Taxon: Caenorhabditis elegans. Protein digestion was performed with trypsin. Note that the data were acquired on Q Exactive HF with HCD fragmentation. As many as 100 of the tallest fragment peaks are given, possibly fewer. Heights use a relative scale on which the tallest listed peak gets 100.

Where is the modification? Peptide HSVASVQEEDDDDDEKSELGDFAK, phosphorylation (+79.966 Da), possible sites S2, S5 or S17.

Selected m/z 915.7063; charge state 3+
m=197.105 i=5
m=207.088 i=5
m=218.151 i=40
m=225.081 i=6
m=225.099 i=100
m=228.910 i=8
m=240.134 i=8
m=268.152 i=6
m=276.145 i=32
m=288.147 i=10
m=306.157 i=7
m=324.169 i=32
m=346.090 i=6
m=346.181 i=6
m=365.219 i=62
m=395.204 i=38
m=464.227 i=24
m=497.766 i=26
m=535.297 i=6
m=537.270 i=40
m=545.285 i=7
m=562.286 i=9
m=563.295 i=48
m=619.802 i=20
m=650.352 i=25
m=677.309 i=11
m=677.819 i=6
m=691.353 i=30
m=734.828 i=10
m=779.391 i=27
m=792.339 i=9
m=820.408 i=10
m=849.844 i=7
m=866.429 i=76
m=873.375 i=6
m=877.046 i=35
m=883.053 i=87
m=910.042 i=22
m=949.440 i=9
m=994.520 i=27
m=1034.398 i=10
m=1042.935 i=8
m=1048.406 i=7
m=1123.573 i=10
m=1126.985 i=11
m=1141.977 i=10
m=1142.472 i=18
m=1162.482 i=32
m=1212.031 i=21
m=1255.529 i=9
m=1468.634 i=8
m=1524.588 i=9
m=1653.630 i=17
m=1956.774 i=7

The site is S5, that is, HSVAS(ph)VQEEDDDDDEKSELGDFAK. It is S5, and not S2, that fits b2 at 225.099, b3 at 324.169 and b4 at 395.204. Localization to S5 is in line with y9^2 at 497.766, y8 at 866.429 and y9 at 994.520; localization to S17 is not.

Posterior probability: 99%
Marked peaks:
* 218.151 = y2
* 365.219 = y3
* 537.270 = y5
* 650.352 = y6
* 779.391 = y7
* 866.429 = y8
* 994.520 = y9
* 497.766 = y9^2
* 1123.573 = y10
* 562.286 = y10^2
* 619.802 = y11^2
* 677.309 = y12^2
* 1468.634 = y13
* 734.828 = y13^2
* 792.339 = y14^2
* 849.844 = y15^2
* 1956.774 = y17
* 1042.935 = y18^2
* 225.099 = b2
* 324.169 = b3
* 395.204 = b4
* 1034.398 = y18-NH3^2
* 1126.985 = y20-H3PO4^2
* 1162.482 = y21-H3PO4^2
* 1212.031 = y22-H3PO4^2
* 1255.529 = y23-H3PO4^2
* 207.088 = b2-H2O
* 306.157 = b3-H2O
* 464.227 = b5-H3PO4
* 563.295 = b6-H3PO4
* 691.353 = b7-H3PO4
* 346.181 = b7-H3PO4^2
* 820.408 = b8-H3PO4
* 949.440 = b9-H3PO4
* 1524.588 = b14-H3PO4
* 1653.630 = b15-H3PO4
* 1141.977 = b21-H3PO4^2
* 197.105 = a2
* 883.053 = parent-H3PO4^3
* 910.042 = parent-NH3^3
* 346.090 = internal DDD
* 1142.472 = b21-H3PO4^2 iso1